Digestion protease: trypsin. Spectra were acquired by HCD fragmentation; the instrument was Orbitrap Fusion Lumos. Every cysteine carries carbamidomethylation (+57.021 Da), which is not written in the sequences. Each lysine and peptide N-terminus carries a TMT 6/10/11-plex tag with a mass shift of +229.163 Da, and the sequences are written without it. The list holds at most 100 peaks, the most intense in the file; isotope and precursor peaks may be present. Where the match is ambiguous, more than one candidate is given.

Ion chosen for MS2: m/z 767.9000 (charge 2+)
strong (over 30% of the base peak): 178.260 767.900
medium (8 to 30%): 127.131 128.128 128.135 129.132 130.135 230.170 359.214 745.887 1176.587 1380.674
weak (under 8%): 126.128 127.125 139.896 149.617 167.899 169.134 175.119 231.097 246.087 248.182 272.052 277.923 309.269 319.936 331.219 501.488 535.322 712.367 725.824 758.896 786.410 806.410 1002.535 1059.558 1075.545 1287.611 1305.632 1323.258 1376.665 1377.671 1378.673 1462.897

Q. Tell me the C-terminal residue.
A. R (arginine).

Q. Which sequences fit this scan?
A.
  ETTTSGPVGATER [almost certain]

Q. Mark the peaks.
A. reporter ion at 126.13 | reporter ion at 127.13 | reporter ion at 127.13 | reporter ion at 128.13 | reporter ion at 128.14 | reporter ion at 129.13 | reporter ion at 130.14 | y1 at 175.12 | intact tag at 230.17 | a1 at 331.22 | b1 at 359.21 | y7-NH3 at 712.37 | precursor-H2O++ at 758.90 | precursor++ at 767.90 | y8 at 786.41 | b6 at 806.41 | b8 at 1002.54 | b9 at 1059.56 | y11 at 1075.55 | y12 at 1176.59

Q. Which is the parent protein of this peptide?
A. tRNA (cytosine(34)-C(5))-methyltransferase (Nsun2, A0A8C2LF44), residues 449 to 461; number of other genes with the same peptide: 1.

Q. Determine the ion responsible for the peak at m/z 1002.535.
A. The ion observed at m/z 1002.535 is b8. It represents the first 8 residues (ETTTSGPV), charge 1+.

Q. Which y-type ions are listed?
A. y1, y8, y11 and y12.